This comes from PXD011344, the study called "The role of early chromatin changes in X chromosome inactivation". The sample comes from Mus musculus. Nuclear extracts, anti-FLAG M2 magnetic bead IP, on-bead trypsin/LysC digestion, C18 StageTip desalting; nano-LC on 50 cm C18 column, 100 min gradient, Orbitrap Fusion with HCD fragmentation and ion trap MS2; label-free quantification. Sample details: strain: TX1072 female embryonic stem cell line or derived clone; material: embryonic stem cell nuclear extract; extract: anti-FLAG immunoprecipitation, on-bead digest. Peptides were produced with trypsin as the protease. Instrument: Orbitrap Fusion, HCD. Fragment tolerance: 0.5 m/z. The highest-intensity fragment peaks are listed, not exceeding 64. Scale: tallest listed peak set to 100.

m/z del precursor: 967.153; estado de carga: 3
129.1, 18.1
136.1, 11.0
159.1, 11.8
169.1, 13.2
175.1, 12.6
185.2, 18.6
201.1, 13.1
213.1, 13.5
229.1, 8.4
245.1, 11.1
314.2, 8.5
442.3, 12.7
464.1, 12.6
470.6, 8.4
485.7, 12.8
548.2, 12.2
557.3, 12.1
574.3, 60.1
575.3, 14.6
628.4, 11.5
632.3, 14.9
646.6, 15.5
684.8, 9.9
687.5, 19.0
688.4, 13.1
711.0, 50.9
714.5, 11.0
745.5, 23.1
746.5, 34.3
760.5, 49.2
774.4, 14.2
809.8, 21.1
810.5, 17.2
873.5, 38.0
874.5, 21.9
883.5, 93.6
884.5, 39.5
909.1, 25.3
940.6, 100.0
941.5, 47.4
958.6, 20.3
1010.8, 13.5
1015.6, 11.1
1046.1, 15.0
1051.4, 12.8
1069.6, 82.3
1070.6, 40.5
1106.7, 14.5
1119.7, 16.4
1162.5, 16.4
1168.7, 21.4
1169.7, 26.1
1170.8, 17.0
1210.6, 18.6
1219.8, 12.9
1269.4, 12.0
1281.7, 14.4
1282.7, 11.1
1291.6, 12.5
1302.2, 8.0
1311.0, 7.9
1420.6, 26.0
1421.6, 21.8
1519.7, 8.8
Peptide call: (-17.03)-QHQSPALQSTDDEVVLVEGPVLPQSSR
Confidence: very high
PTMs: cyclisation to pyroglutamate on the N-terminus
Formula: C124H199N35O45
Calculated mass: 2898.4359 Da
Bond coverage: 15 of 26
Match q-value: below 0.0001
Source protein: NFATC2-interacting protein (Nfatc2ip, O09130)
Position in protein: 230-256
Annotation:
129.1, 18.1 ?
136.1, 11.0 ?
159.1, 11.8 ?
169.1, 13.2 ?
175.1, 12.6 y1
185.2, 18.6 ?
201.1, 13.1 ?
213.1, 13.5 ?
229.1, 8.4 ?
245.1, 11.1 ?
314.2, 8.5 ?
442.3, 12.7 y8^2
464.1, 12.6 b4
470.6, 8.4 ?
485.7, 12.8 ?
548.2, 12.2 ?
557.3, 12.1 y5-17
574.3, 60.1 y5
575.3, 14.6 y5 iso1
628.4, 11.5 ?
632.3, 14.9 b6
646.6, 15.5 b12^2
684.8, 9.9 ?
687.5, 19.0 y6
688.4, 13.1 ?
711.0, 50.9 b13^2
714.5, 11.0 ?
745.5, 23.1 b7
746.5, 34.3 ?
760.5, 49.2 b14^2
774.4, 14.2 ?
809.8, 21.1 ?
810.5, 17.2 ?
873.5, 38.0 b8
874.5, 21.9 b8 iso1
883.5, 93.6 y8
884.5, 39.5 y8 iso1
909.1, 25.3 ?
940.6, 100.0 y9
941.5, 47.4 y9 iso1
958.6, 20.3 ?
1010.8, 13.5 ?
1015.6, 11.1 ?
1046.1, 15.0 ?
1051.4, 12.8 ?
1069.6, 82.3 y10
1070.6, 40.5 y10 iso1
1106.7, 14.5 ?
1119.7, 16.4 ?
1162.5, 16.4 ?
1168.7, 21.4 y11
1169.7, 26.1 ?
1170.8, 17.0 ?
1210.6, 18.6 ?
1219.8, 12.9 ?
1269.4, 12.0 ?
1281.7, 14.4 y12
1282.7, 11.1 y12 iso1
1291.6, 12.5 b12
1302.2, 8.0 ?
1311.0, 7.9 b25-18^2
1420.6, 26.0 b13
1421.6, 21.8 b13 iso1
1519.7, 8.8 b14